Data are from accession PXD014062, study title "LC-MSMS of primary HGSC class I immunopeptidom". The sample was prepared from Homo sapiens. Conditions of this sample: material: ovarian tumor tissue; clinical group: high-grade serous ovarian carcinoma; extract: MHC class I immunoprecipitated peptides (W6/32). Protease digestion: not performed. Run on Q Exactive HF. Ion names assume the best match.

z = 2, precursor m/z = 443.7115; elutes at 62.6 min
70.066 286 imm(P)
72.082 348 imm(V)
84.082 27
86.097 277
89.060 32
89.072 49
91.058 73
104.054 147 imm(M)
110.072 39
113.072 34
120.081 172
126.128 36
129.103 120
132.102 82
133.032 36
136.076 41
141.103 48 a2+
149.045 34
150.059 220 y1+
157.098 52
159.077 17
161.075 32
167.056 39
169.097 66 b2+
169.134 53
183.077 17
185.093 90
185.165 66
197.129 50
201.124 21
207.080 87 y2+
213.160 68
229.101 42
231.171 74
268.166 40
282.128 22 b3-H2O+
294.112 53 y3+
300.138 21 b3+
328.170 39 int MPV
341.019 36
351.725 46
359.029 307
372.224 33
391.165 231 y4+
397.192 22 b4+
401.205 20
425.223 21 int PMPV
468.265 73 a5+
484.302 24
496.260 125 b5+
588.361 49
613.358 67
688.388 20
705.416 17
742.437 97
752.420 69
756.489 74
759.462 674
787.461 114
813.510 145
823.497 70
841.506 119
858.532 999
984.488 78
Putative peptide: APMPVPSGM
Chance of being right: 99%
Modifications: none; Elemental formula: C38H63N9O11S2; Calculated monoisotopic mass: 885.4088 Da; Precursor error: -0.4 ppm; Intensity explained: 27%; Order not fixed by the main ion series: A1-P2